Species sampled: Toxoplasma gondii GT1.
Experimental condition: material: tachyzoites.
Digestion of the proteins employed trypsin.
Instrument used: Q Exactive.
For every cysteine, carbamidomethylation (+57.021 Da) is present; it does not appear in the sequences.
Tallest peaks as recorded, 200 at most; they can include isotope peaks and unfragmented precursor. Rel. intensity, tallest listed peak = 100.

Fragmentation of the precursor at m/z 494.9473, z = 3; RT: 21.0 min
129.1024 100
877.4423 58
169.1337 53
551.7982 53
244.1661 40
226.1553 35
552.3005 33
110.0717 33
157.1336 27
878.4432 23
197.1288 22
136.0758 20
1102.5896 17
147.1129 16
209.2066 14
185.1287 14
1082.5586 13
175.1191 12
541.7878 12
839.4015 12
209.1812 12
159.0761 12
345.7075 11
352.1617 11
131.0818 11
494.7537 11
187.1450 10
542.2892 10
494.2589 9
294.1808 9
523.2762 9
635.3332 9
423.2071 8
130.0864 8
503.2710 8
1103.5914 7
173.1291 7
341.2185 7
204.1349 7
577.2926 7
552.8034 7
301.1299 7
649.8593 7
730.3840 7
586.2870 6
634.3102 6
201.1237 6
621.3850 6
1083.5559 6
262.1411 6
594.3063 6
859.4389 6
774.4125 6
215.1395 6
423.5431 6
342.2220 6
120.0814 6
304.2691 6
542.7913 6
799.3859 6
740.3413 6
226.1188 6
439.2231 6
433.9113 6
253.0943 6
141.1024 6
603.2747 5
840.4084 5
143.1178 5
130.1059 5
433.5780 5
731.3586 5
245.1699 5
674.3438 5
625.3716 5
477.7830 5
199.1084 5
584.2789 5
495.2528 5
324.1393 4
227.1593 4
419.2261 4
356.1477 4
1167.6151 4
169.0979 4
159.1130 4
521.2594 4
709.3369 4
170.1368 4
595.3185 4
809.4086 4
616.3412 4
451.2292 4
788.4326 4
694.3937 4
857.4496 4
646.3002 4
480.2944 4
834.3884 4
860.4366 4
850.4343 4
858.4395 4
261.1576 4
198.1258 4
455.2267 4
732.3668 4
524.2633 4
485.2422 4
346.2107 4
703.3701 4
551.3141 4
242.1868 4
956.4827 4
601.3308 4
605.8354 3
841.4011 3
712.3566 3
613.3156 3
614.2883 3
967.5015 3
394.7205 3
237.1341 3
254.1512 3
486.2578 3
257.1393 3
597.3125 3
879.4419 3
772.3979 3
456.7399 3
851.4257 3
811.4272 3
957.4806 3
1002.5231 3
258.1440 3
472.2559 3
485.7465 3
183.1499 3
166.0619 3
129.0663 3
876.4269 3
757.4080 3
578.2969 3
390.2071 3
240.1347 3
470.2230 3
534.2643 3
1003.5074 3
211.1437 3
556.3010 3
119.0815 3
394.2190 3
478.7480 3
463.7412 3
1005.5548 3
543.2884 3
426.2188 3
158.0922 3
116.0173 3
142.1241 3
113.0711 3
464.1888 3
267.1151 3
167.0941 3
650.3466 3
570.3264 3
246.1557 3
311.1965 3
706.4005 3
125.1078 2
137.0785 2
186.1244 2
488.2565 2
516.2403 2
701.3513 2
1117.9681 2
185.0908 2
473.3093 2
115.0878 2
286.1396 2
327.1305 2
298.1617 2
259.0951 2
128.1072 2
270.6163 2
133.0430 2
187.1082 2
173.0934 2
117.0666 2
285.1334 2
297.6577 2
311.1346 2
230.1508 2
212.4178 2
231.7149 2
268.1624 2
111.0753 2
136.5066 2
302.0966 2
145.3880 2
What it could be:
  LAPVPKPNDKEFK [almost certain]
Modified residues: none | Precursor mass error: -2.8 ppm | Explained intensity: 32% | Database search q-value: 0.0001 | From protein: Brf1p family coiled coil protein (TGGT1_232440, A0A125YMJ3) | Protein's organism: Toxoplasma gondii | Order not fixed by the main ion series: L1-A2, P7-D9, K10-E11
Fragment assignments: immonium F = 120.0814, y1-H2O = 129.1024, y1-NH3 = 130.0864, y1-H2O M+1 = 130.1059, y1 = 147.1129, a2 = 157.1336, b2 = 185.1287, y2 = 294.1808, PND internal = 327.1305, y11+++ = 433.5780, y11+++ M+1 = 433.9113, y7++ = 439.2231, KPND internal = 455.2267, y8++ = 503.2710, y4 = 551.3141, y9++ = 551.7982, y9++ M+1 = 552.3005, y9++ M+2 = 552.8034, y10++ = 601.3308, y11++ = 649.8593, y7-H2O = 859.4389, y7-H2O M+1 = 860.4366, y7 = 877.4423, y7 M+1 = 878.4432, y7 M+2 = 879.4419, y9 = 1102.5896, y9 M+1 = 1103.5914